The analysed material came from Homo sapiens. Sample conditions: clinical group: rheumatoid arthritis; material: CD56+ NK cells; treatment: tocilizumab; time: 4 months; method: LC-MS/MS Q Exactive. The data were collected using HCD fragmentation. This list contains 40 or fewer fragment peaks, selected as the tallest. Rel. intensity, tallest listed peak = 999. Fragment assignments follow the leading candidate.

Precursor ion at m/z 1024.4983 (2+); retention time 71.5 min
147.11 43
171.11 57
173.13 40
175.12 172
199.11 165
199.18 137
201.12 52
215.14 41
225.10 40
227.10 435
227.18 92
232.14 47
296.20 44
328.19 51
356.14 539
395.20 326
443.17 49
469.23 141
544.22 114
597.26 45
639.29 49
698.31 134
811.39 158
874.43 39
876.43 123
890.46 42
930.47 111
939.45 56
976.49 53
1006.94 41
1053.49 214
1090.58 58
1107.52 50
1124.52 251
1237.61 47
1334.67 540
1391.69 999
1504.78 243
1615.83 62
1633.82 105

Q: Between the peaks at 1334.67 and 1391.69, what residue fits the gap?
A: They sit 57.02 apart, and that matches glycine (G) (residue mass 57.02).

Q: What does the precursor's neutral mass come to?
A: Mass (neutral) 2046.982 Da, computed as (m/z − 1.00728) × 2.

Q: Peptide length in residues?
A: Residues: 19.

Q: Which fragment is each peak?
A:
y1 175.12
y2 232.14
y3 395.20
y5 597.26
y6 698.31
y8 939.45
y9 1053.49
y10 1124.52
y12 1334.67
y13 1391.69
y14 1504.78
y15 1633.82
y17^2+ 930.47
b5 544.22
b8 811.39
b12 1237.61
y10-NH3 1107.52
y15-H2O 1615.83
b6-H2O 639.29
int. LG 171.11
int. PE-CO 199.11
int. LT 215.14
int. PE 227.10
int. PEE 356.14
int. SPEE 443.17
int. PEEL 469.23

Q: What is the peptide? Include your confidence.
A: TSPEELGPLANQLTSDYGR
Confidence in the match: 99%

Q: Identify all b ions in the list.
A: b5, b8 and b12.

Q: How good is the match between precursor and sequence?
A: Calc. m/z 1024.5002, error -1.8 ppm.